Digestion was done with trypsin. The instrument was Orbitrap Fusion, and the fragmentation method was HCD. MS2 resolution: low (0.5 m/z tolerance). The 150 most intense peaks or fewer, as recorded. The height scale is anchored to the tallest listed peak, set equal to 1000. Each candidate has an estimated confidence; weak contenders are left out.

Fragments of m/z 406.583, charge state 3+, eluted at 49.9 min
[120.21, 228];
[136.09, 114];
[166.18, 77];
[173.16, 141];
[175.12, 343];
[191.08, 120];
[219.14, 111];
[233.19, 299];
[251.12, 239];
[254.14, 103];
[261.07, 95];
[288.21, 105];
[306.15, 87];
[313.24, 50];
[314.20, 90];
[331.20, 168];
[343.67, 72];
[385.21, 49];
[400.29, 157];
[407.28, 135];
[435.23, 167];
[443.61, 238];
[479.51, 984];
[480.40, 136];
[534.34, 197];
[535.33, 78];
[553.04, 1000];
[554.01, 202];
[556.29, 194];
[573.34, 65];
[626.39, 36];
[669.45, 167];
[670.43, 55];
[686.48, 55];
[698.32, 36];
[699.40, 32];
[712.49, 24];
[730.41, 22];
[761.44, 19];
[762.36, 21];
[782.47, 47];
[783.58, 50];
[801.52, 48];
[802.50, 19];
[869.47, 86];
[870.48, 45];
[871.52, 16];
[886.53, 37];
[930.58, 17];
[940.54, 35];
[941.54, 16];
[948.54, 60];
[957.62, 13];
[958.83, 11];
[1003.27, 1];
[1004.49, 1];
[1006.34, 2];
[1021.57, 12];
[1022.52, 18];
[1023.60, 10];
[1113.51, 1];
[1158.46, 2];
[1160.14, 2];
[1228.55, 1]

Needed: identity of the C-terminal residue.
It is arginine (R).

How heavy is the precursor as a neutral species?
Multiplying (m/z − 1.00728) by 3 gives a neutral mass of 1216.727 Da.

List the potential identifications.
IFASLLLERR, probability 0.99

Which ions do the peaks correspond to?
120.21	F immonium
166.18	y2²⁺
175.12	y1
233.19	a2
261.07	b2
313.24	y2-H2O
331.20	y2
343.67	y5²⁺
400.29	y6²⁺
443.61	y7²⁺
479.51	y8²⁺
553.04	y9²⁺
556.29	y4-NH3
573.34	y4
669.45	y5-NH3
670.43	y5-NH3 M+1
686.48	y5
782.47	y6-NH3
869.47	b8-H2O or y7-NH3
886.53	y7
940.54	y8-NH3
941.54	y8-NH3 M+1
957.62	y8